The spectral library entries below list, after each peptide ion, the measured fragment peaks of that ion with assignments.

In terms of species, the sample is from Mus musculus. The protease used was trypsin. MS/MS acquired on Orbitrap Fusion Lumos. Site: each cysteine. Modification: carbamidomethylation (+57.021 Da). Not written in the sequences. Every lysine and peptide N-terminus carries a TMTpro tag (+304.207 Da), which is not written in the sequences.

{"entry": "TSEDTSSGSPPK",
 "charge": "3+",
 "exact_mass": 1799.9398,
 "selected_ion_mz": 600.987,
 "MZ": [110.071, 112.087, 115.086, 116.070, 136.075, 158.092, 164.229, 171.076, 173.149, 175.114, 175.118, 183.149, 196.108, 211.143, 216.134, 221.102, 230.163, 230.170, 232.176, 259.139, 274.689, 305.214, 323.216, 358.172, 362.235, 388.288, 392.245, 406.261, 420.240, 421.244, 451.319, 462.243, 477.261, 486.302, 489.229, 490.232, 493.294, 547.370, 548.372, 550.389, 592.290, 604.854, 606.341, 622.335, 635.277, 645.424, 649.310, 650.314, 657.844, 662.377, 662.869, 663.382, 707.316, 708.318, 737.362, 814.417, 820.399, 826.446, 871.406, 897.479, 898.403, 907.430, 925.445, 933.537, 935.543, 936.547, 937.547, 971.473, 984.479, 985.488, 1009.473, 1011.469, 1023.476, 1027.490, 1040.498, 1040.570, 1043.576, 1045.516, 1045.585, 1051.569, 1069.495, 1071.504, 1089.204, 1093.669, 1134.355, 1138.512, 1168.605, 1468.710, 1470.711, 1479.713, 1483.729, 1485.724, 1487.730, 1488.736, 1491.740, 1514.727, 1640.845, 1643.855, 1719.295, 1799.978],
 "rel": [4, 2, 2, 3, 9, 5, 2, 2, 2, 2, 27, 2, 2, 2, 2, 2, 2, 16, 4, 3, 9, 14, 9, 3, 2, 7, 2, 4, 2, 3, 21, 2, 2, 12, 2, 2, 3, 2, 25, 2, 3, 2, 2, 5, 4, 9, 3, 7, 2, 6, 2, 7, 3, 3, 13, 2, 3, 3, 2, 2, 4, 2, 2, 2, 4, 5, 12, 3, 2, 3, 3, 2, 5, 18, 29, 2, 9, 100, 8, 4, 2, 3, 2, 10, 2, 2, 3, 3, 12, 8, 4, 12, 7, 15, 13, 2, 6, 17, 2, 7],
 "ion": ["", "", "", "", "", "", "", "", "", "", "", "", "", "", "", "", "", "", "", "", "y2++", "tag ion", "y3++", "", "", "", "", "b1+", "", "", "y1+", "", "", "", "", "", "b2+", "", "y2+", "", "", "", "", "b3+", "", "y3+", "", "", "", "", "", "", "", "", "b4+", "", "b5-H2O+", "", "", "", "", "b6-H2O+", "b6+", "", "", "", "", "", "", "", "", "", "", "", "", "", "", "", "", "", "b8+", "", "", "", "", "b9-H2O+", "", "", "", "", "", "", "", "", "", "", "", "", "", ""]}
Assignment confidence: 0.99

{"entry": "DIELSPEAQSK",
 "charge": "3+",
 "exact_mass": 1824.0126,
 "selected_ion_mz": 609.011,
 "MZ": [110.071, 120.080, 136.075, 150.098, 157.097, 167.081, 171.076, 173.149, 175.119, 183.076, 183.113, 185.092, 195.076, 196.133, 199.071, 199.107, 217.134, 227.102, 230.170, 232.177, 234.168, 240.098, 241.082, 296.124, 298.139, 304.211, 305.202, 305.214, 314.134, 314.148, 315.166, 315.698, 323.225, 324.119, 324.704, 376.250, 376.287, 385.254, 388.288, 390.303, 392.246, 404.283, 418.298, 420.241, 435.325, 450.316, 451.319, 457.266, 473.270, 491.315, 505.330, 509.655, 520.341, 533.325, 537.349, 538.352, 546.357, 548.336, 550.388, 563.384, 564.402, 565.362, 578.347, 603.395, 614.383, 622.384, 631.372, 634.373, 646.419, 648.402, 649.383, 661.364, 662.368, 666.411, 674.415, 719.439, 720.420, 735.438, 737.448, 747.457, 759.442, 765.917, 771.438, 775.452, 792.481, 799.468, 833.479, 834.488, 843.473, 844.473, 844.522, 848.479, 862.484, 866.493, 963.541, 1061.651, 1063.593, 1088.576, 1216.769, 1387.752],
 "rel": [23, 10, 10, 2, 6, 3, 3, 4, 9, 4, 3, 9, 2, 9, 3, 28, 3, 39, 33, 5, 3, 5, 5, 7, 11, 4, 3, 47, 7, 3, 3, 4, 35, 3, 4, 4, 3, 3, 13, 15, 3, 4, 59, 42, 9, 4, 53, 3, 2, 6, 10, 2, 5, 30, 3, 41, 41, 3, 3, 3, 3, 6, 3, 3, 6, 18, 3, 12, 4, 3, 11, 5, 100, 10, 13, 3, 3, 3, 15, 8, 12, 2, 3, 31, 4, 3, 3, 6, 3, 18, 2, 3, 32, 4, 3, 16, 4, 3, 26, 3],
 "ion": ["", "", "", "", "", "", "", "", "", "", "", "", "", "", "", "", "", "", "", "", "", "", "", "int. SPE-H2O", "int. PEA", "", "", "tag ion", "int. SPE", "", "", "", "", "", "y3-H2O++", "", "", "", "", "", "a1+", "", "", "b1+", "", "", "y1+", "", "y6-H2O++", "", "a2+", "", "y2-H2O+", "b2+", "", "y2+", "", "", "", "", "", "", "", "", "", "", "", "a3+", "", "y3-H2O+", "y3-NH3+", "", "b3+", "y3+", "", "y4-H2O+", "y4-NH3+", "", "y4+", "a4+", "", "", "", "b4+", "", "", "", "a5+", "", "b5-H2O+", "", "y5-H2O+", "b5+", "y5+", "y6+", "", "", "b7+", "", ""]}
Assignment confidence: 0.99

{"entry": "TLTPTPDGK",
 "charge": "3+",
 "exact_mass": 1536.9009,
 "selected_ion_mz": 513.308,
 "MZ": [110.071, 120.081, 136.076, 141.102, 143.118, 153.102, 155.081, 158.092, 166.103, 167.082, 169.106, 171.113, 173.150, 175.119, 181.097, 185.092, 199.108, 209.092, 213.087, 228.134, 230.170, 232.177, 248.194, 250.149, 270.108, 271.173, 301.695, 305.215, 320.246, 323.225, 324.119, 351.709, 352.215, 362.236, 362.272, 378.267, 388.252, 388.288, 404.280, 406.262, 414.786, 418.299, 420.241, 428.262, 451.320, 473.341, 475.320, 491.351, 492.293, 500.377, 501.336, 504.384, 506.328, 508.342, 519.346, 535.268, 557.350, 574.389, 576.368, 576.404, 592.399, 602.383, 605.358, 607.320, 608.413, 620.394, 623.369, 631.465, 631.471, 633.352, 671.441, 685.399, 697.474, 699.437, 702.410, 705.374, 709.347, 717.447, 720.421, 727.359, 755.426, 774.468, 783.420, 790.499, 798.397, 800.484, 818.494, 831.453, 855.416, 866.420, 867.420, 867.576, 868.578, 869.429, 870.584, 871.433, 896.503, 912.526, 1025.552, 1025.703],
 "rel": [11, 5, 4, 2, 1, 5, 2, 2, 2, 2, 2, 23, 1, 7, 13, 15, 8, 4, 14, 1, 22, 4, 2, 2, 3, 1, 5, 20, 2, 9, 4, 5, 2, 10, 2, 7, 8, 6, 2, 70, 3, 4, 2, 2, 23, 2, 7, 13, 14, 3, 12, 2, 9, 88, 76, 6, 2, 6, 27, 6, 18, 53, 9, 5, 3, 100, 94, 4, 2, 4, 6, 3, 5, 1, 3, 3, 2, 2, 74, 2, 1, 5, 8, 7, 1, 4, 11, 7, 5, 2, 4, 2, 9, 9, 7, 9, 1, 2, 8, 10],
 "ion": ["", "", "", "", "", "", "", "", "", "", "", "int. TP-CO", "", "", "int. TP-H2O", "int. PD-CO", "int. TP", "", "int. PD", "", "", "", "", "", "int. PDG", "", "", "tag ion", "", "", "", "y4-H2O++", "", "", "", "a1+", "", "", "", "b1+", "", "", "", "", "y1+", "", "", "a2+", "", "", "b2-H2O+", "", "", "y2+", "b2+", "", "", "", "", "", "a3+", "b3-H2O+", "y3-H2O+", "", "", "b3+", "y3+", "", "", "", "", "", "", "b4-H2O+", "y4-H2O+", "", "", "b4+", "y4+", "", "", "", "", "a5+", "", "b5-H2O+", "b5+", "", "", "", "", "", "", "", "", "", "", "", "", ""]}
Assignment confidence: 0.99

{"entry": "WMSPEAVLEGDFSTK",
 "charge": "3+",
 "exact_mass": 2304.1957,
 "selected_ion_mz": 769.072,
 "MZ": [110.071, 115.086, 120.080, 136.075, 159.091, 169.097, 171.076, 171.113, 175.119, 183.149, 185.092, 185.165, 197.128, 199.107, 201.123, 211.144, 212.103, 213.086, 213.159, 215.139, 226.118, 227.102, 228.134, 230.170, 232.176, 235.107, 243.134, 284.087, 298.140, 300.155, 302.098, 305.214, 314.134, 323.225, 329.092, 355.186, 376.252, 385.171, 388.288, 390.303, 397.207, 403.713, 404.283, 415.182, 418.298, 434.257, 436.254, 451.320, 463.298, 491.293, 505.331, 508.342, 522.358, 531.382, 532.341, 534.356, 547.341, 550.388, 552.367, 564.404, 588.403, 594.339, 603.378, 614.420, 621.389, 622.334, 632.430, 633.353, 639.399, 651.435, 664.310, 681.371, 691.355, 708.364, 709.366, 710.409, 723.484, 733.443, 734.401, 741.495, 751.478, 786.467, 788.408, 811.378, 828.460, 847.480, 901.494, 907.465, 917.452, 935.461, 958.517, 978.503, 1006.498, 1069.548, 1076.062, 1087.558, 1105.566, 1165.585, 1200.643, 1218.650],
 "rel": [8, 3, 28, 15, 7, 3, 3, 2, 6, 4, 3, 3, 4, 6, 4, 2, 2, 3, 3, 9, 3, 27, 2, 19, 3, 5, 10, 3, 17, 3, 4, 25, 5, 9, 2, 4, 4, 3, 7, 12, 3, 3, 4, 5, 32, 2, 4, 59, 6, 22, 3, 2, 3, 20, 11, 2, 4, 3, 31, 5, 5, 2, 7, 13, 3, 37, 17, 2, 41, 2, 3, 5, 32, 3, 94, 2, 2, 2, 3, 9, 2, 19, 6, 3, 5, 2, 6, 5, 6, 64, 21, 7, 100, 3, 2, 10, 33, 4, 3, 5],
 "ion": ["", "", "Imm-F", "", "Imm-W", "", "", "int. AV", "", "", "int. SP", "int. VL-CO", "", "int. PE-CO", "", "", "", "", "int. VL", "int. LE-CO", "", "int. PE", "", "", "", "int. FS", "int. LE", "int. EGD-H2O", "int. PEA", "int. EAV", "int. EGD", "tag ion", "int. SPE", "", "", "", "", "int. SPEA", "", "", "int. PEAV", "", "", "int. LEGD", "", "", "", "y1+", "a1+", "b1+", "", "", "", "", "", "y2-H2O+", "", "", "y2+", "", "", "a2+", "", "", "y3-H2O+", "b2+", "", "", "y3+", "", "", "a3+", "b3-H2O+", "", "b3+", "", "", "", "", "", "", "y4+", "b4-H2O+", "", "", "", "y5+", "a5+", "b5-H2O+", "b5+", "y6+", "a6+", "b6+", "y7-H2O+", "", "y7+", "b7+", "", "y8+", "b8+"]}
Assignment confidence: 0.99